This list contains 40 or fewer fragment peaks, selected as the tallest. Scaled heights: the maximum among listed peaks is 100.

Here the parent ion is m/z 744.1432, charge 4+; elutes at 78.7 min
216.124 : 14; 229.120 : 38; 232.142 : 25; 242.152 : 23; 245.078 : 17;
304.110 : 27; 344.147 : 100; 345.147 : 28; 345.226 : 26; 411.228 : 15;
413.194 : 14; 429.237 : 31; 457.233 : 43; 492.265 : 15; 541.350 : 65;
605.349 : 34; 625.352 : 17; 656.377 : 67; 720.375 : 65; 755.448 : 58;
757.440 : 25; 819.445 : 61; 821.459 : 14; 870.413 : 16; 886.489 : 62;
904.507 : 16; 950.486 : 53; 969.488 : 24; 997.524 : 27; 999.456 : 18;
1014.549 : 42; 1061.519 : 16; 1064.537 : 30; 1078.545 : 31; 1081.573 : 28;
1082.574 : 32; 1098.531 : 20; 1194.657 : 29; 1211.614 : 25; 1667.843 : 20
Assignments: 232.14 y2 | 345.23 y3 | 492.27 y4 | 605.35 y5 | 720.38 y6 | 819.45 y7 | 950.49 y8 | 1078.55 y9 | 229.12 b2 | 344.15 b3 | 457.23 b4 | 1081.57 b9 | 1194.66 b10 | 1667.84 b14 | 541.35 y5-CH4SO | 656.38 y6-CH4SO | 755.45 y7-CH4SO | 886.49 y8-CH4SO | 1014.55 y9-CH4SO | 1061.52 y9-NH3 | 429.24 a4 | 242.15 int. QL | 245.08 int. DE | 413.19 int. FHQ | 1082.57 b9 13C
Suggested sequence: IDDIIVFHQLTQDEIIQMVDLM[Oxidation]IGR with an M+2 precursor [firm]
PTMs: oxidation on M22
Molecular formula: C131H215N33O41S2
Calculated mass: 2970.5195 Da
Explained intensity: 76%
Bonds covered: 14 of 24
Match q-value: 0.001
Species: Mycolicibacterium smegmatis
Stretches of unproven order: I1-D2, I5-Q9, T11-E14, G24-R25

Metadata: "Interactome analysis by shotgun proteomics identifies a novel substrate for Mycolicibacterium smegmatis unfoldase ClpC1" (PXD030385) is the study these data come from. Source species: Mycolicibacterium smegmatis MC2 155. Conditions of this sample: strain: MC2155; treatment: anti-FLAG co-immunoprecipitation. Proteins were proteolysed with trypsin. Data acquired on Q Exactive.